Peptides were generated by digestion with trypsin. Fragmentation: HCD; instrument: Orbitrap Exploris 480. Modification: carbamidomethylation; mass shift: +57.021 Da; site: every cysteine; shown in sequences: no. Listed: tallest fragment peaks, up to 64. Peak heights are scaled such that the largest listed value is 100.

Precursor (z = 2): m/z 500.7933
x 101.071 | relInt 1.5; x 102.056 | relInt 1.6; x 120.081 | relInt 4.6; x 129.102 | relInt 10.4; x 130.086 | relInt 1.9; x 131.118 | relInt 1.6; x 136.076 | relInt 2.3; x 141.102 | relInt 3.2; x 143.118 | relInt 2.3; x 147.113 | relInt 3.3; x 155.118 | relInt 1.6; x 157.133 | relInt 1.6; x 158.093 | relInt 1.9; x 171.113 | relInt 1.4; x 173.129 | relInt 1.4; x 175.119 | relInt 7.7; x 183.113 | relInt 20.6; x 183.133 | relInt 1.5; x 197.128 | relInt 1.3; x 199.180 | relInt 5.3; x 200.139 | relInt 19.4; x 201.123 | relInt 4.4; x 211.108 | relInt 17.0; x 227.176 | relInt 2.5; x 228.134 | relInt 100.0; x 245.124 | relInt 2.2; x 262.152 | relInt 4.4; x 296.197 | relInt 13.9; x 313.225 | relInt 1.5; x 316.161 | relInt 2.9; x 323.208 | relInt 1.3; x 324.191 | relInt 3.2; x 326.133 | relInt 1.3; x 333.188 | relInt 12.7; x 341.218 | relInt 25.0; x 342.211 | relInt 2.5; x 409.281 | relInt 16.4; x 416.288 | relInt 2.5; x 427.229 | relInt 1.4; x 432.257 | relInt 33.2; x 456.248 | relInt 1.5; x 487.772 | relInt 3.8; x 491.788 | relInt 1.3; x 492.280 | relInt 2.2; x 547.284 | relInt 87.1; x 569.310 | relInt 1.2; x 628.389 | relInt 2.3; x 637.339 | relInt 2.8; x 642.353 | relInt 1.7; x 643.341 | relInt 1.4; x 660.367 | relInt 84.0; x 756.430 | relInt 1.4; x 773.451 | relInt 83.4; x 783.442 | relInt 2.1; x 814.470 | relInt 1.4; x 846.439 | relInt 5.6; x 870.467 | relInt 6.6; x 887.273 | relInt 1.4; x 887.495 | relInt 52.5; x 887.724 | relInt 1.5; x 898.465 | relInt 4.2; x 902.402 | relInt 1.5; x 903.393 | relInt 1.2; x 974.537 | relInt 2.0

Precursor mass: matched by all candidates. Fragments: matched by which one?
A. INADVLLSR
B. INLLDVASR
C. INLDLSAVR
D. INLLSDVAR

The answer is B, INLLDVASR.

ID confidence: 99%
Peak annotations: 228.134 = b2 | 547.284 = y5 | 660.367 = y6 | 773.451 = y7 | 887.495 = y8 | 432.257 = y4 | 341.218 = b3 | 200.139 = a2 | 211.108 = b2-NH3 | 333.188 = y3 | 175.119 = y1 | 870.467 = y8-NH3 | 199.180 = int(LL-CO) | 262.152 = y2 | 324.191 = b3-NH3 | 316.161 = y3-NH3 | 227.176 = int(LL) | 143.118 = int(VA-CO) | 245.124 = y2-NH3 | 492.280 = p-NH3++ | 158.093 = y1-NH3 | 642.353 = y6-H2O | 456.248 = int(NLLD) | 313.225 = a3 | 756.430 = y7-NH3 | 171.113 = int(VA) | 643.341 = y6-NH3 | 491.788 = p-H2O++ | 323.208 = b3-H2O